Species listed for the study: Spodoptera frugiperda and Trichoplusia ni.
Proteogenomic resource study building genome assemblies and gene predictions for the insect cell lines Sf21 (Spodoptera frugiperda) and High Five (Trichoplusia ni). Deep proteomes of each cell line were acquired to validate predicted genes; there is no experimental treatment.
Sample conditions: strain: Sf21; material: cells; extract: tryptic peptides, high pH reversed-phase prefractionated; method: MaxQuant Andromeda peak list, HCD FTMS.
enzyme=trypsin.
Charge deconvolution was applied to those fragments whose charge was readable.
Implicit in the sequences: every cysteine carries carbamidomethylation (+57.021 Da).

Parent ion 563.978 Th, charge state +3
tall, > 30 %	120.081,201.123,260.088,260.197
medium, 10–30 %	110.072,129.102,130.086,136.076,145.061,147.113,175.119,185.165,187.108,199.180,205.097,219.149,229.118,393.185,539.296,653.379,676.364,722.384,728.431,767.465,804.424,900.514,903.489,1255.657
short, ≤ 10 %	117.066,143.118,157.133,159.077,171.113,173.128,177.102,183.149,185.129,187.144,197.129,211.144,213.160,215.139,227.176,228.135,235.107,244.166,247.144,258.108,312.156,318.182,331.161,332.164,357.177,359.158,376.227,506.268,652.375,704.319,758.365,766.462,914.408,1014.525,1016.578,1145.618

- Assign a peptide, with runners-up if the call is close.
  1. FGLVQELVQHNLHR (99%)

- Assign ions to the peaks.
  175.12: y1
676.36: y5
804.42: y6
903.49: y7
1016.58: y8
1145.62: y9
205.10: b2
318.18: b3
1255.66: y10-H2O
177.10: a2
357.18: internal VQE
110.07: imm(H)
120.08: imm(F)

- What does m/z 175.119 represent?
  The signal at m/z 175.119 corresponds to y1, namely the last residue (R), charge 1+.

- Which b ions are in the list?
  b2 and b3.

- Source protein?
  Protein purity of essence isoform X1 (LOC118262946, A0A9R0DUV4, Spodoptera frugiperda), residues 3928 to 3941; the same sequence is also encoded elsewhere (other genes: 2).

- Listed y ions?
  y1, y5, y6, y7, y8 and y9.